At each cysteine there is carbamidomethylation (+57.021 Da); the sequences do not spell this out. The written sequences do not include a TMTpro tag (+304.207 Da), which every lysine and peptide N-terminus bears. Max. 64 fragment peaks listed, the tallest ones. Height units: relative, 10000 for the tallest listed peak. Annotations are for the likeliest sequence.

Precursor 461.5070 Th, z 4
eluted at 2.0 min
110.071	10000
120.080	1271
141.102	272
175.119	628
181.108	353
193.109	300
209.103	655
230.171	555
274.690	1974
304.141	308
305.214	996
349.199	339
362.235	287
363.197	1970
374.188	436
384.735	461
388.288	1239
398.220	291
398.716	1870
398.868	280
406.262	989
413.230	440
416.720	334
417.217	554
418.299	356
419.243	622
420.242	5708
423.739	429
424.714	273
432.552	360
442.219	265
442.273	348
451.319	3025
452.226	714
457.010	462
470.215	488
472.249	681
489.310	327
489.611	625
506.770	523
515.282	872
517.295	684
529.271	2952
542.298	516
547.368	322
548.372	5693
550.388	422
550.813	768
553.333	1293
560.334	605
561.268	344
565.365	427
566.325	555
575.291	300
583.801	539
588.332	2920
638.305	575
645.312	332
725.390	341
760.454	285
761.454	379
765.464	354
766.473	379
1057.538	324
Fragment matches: 110.071 is H immonium | 120.080 is F immonium | 181.108 is internal-AH-CO | 209.103 is internal-AH | 274.690 is y2++ | 305.214 is intact tag | 363.197 is b4++ | 384.735 is y4-H2O++ | 398.716 is b5++ | 398.868 is b8+++ | 420.242 is b1 | 432.552 is b9+++ | 451.319 is y1 | 457.010 is parent-H2O++++ | 470.215 is internal-HAFN | 472.249 is b6++ | 517.295 is b2 | 529.271 is b7++ | 548.372 is y2 | 550.813 is y7-H2O++ | 560.334 is a3 | 588.332 is b3 | 638.305 is internal-PAHAFN | 725.390 is b4 | 1057.538 is b7
Proposed sequence: DPAHAFNHTPK
Reliability: 99%
Lower-ranked matches: none in contention
Backbone bonds with an ion: 10 of 10; Protein match: Sickle tail protein homolog (KIAA1217, Q5T5P2); Species: Homo sapiens; Measured neutral mass: 1841.999 Da

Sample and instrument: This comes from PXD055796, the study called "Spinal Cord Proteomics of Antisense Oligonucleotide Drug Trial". Species sampled: Homo sapiens. Sample details: run type: fraction series; material: spinal cord tissue; extract: high-pH reversed-phase peptide fraction; fraction: 87. The protease here was trypsin. The fragmentation method was HCD, and the measurements were made on Orbitrap Astral.